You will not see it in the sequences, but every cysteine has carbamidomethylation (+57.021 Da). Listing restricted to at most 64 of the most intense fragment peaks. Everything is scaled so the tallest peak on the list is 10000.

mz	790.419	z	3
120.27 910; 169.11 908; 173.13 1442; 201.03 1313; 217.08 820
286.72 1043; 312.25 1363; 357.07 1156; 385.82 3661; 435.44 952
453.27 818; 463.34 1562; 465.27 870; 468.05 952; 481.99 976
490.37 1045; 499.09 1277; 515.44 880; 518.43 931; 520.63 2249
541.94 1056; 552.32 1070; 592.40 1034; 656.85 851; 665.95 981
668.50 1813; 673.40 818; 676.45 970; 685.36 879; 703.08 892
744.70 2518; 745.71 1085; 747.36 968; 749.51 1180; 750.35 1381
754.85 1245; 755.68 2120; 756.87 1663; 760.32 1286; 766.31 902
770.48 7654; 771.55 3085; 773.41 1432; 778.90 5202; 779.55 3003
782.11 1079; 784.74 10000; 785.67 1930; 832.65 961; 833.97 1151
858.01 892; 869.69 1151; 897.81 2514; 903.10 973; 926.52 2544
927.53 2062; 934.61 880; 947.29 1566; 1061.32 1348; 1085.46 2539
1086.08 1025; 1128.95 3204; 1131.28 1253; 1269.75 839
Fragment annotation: 286.72 [y4++], 673.40 [y5+ +T], 770.48 [y6+ +P], 869.69 [y7+ +V], 926.52 [y8+ +G], 760.32 [y13++], 897.81 [y15++ +FQ], 947.29 [y16++ +V], 1085.46 [y18++ +EF], 1128.95 [y19++ +S], 201.03 [b2+ +IS], 665.95 [b11++], 312.25 [b3-H2O+], 656.85 [b11-H2O++], 173.13 [a2+], 385.82 [y10+++ or y6++], 435.44 [y3+ or y7++], 784.74 [parent-H2O+++], 120.27 [immonium F], 771.55 [y6+ isotope]
Match: ISEFVFQHLNDIGVPTHFIR [99%]
Formula: C111H165N29O29
Bonds covered: 11 of 19
Protein: Phosphoribosylaminoimidazole-succinocarboxamide synthase (purC, B7L1X6)
Protein positions: 63-82
Observed mass: 2368.235 Da

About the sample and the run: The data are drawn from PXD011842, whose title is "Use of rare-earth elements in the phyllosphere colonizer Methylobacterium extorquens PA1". Sample source (organism): Methylorubrum extorquens PA1. Proteolysis was carried out with trypsin. Mass spectrometer Orbitrap Fusion, fragmentation HCD. MS2 resolution: low (0.5 m/z tolerance).